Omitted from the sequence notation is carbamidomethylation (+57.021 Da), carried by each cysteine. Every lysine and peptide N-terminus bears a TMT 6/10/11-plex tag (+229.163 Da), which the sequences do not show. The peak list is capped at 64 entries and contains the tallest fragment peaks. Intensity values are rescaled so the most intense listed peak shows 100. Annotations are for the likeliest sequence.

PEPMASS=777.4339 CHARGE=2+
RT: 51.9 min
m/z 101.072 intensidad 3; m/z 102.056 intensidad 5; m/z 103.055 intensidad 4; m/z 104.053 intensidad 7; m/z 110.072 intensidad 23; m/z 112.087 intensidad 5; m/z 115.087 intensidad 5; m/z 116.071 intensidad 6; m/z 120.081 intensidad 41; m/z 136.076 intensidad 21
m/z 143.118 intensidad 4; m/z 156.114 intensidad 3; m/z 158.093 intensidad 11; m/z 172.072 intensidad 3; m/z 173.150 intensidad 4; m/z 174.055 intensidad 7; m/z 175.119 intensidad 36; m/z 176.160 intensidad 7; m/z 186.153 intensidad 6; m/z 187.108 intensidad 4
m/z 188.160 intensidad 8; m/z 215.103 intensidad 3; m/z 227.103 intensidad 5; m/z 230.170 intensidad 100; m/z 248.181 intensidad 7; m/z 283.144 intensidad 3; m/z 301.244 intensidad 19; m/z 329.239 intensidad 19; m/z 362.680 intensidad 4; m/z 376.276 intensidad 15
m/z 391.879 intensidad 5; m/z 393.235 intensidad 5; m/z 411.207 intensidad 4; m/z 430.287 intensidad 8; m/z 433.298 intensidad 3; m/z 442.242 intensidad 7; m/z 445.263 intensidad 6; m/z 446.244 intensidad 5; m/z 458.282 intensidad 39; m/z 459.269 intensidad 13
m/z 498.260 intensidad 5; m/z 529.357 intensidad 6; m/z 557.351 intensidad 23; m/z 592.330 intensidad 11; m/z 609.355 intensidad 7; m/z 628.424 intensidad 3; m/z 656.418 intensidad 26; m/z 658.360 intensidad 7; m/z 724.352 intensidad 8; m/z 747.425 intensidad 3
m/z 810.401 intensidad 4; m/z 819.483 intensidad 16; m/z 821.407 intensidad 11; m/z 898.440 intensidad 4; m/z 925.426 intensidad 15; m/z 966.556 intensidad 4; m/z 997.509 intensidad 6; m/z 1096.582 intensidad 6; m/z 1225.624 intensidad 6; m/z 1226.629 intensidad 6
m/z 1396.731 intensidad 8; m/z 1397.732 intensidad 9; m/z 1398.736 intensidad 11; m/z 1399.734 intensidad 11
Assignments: y1 +R (175.119); y4 +NGL (459.269); y7 +YFE (898.440); y8 +V (997.509); y9 +V (1096.582); y10 +E (1225.624); b1 +V (329.239); b2 +E (458.282); b3 +V (557.351); b4 +V (656.418); b5 +Y (819.483); b6 +F (966.556); y1-NH3 (158.093); y4-NH3 (442.242); a1 (301.244); a2 (430.287); a3 (529.357); a4 (628.424); int NG (172.072); imm E (102.056); imm R-NH3 (112.087); imm F (120.081); imm Y (136.076); tag ion (230.170); y10 isotope (1226.629)
Leading candidate: VEVVYFENGLR
Probability: 99%
Modified residues: only the fixed ones; Formula: C69[13C]4H113N16[15N]O20; Monoisotopic mass: 1552.8452 Da; Cleavages seen: 8 of 10; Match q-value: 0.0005; Source protein: Obscurin (Obscn, A2AAJ9); Taxon: Mus musculus

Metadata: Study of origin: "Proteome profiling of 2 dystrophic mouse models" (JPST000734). The material is from Mus musculus. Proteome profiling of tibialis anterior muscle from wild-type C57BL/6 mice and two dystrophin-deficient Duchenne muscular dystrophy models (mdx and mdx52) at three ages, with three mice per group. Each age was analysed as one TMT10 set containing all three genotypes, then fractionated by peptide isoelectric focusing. The sample: strain: C57BL/6 background; material: tibialis anterior muscle; health: mixed: healthy and Duchenne muscular dystrophy models; multiplexed genotypes: wild type, mdx, mdx52 (3 mice each); fraction: IEF fraction 45. Proteolysis: trypsin. These are HCD spectra acquired on Q Exactive.